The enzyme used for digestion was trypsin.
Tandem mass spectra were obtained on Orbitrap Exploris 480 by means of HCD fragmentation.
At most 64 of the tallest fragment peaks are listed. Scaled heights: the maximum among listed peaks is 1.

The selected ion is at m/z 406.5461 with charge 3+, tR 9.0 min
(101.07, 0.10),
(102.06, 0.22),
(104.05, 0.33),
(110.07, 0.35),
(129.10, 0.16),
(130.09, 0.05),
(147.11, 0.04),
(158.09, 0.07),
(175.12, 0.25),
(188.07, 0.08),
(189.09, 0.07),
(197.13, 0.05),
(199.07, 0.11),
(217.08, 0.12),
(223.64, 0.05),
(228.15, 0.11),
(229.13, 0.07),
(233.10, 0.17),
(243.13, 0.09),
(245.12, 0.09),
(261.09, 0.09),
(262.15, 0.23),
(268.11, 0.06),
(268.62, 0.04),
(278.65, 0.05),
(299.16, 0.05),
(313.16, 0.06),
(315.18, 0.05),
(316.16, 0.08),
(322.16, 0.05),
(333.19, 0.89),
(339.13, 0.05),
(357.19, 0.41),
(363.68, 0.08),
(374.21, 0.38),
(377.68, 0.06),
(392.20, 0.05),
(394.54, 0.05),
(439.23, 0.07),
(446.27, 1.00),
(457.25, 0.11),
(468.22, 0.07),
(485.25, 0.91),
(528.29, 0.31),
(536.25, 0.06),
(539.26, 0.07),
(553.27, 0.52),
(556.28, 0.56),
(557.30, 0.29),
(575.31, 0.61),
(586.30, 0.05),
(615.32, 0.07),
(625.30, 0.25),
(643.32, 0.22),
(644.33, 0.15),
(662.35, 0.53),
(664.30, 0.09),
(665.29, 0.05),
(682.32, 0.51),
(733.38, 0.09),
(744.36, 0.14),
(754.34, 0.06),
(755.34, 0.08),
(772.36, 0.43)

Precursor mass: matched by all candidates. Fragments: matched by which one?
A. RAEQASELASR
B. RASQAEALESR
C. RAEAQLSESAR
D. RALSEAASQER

Candidate A. Count of matched b and y ions: 17 for A, 8 for B, 7 for C and 3 for D.

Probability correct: 99%
Fragment annotation: 101.07 [imm. Q] | 102.06 [imm. E] | 158.09 [y1-17] | 175.12 [y1] | 189.09 [internal SE-28] | 199.07 [internal SE-18] | 217.08 [internal SE] | 223.64 [y4^2] | 228.15 [b2] | 243.13 [b4^2] | 245.12 [y2-17] | 262.15 [y2] | 278.65 [b5^2] | 313.16 [b6-18^2] | 315.18 [y3-18] | 316.16 [y3-17] | 322.16 [b6^2] | 333.19 [y3] | 357.19 [b3] | 377.68 [b7-18^2] | 446.27 [y4] | 457.25 [a4] | 468.22 [b4-17] | 485.25 [b4] | 528.29 [a5] | 539.26 [b5-17] | 556.28 [b5] | 575.31 [y5] | 615.32 [a6] | 625.30 [b6-18] | 643.32 [b6] | 644.33 [y6-18] | 662.35 [y6] | 733.38 [y7] | 744.36 [a7] | 772.36 [b7]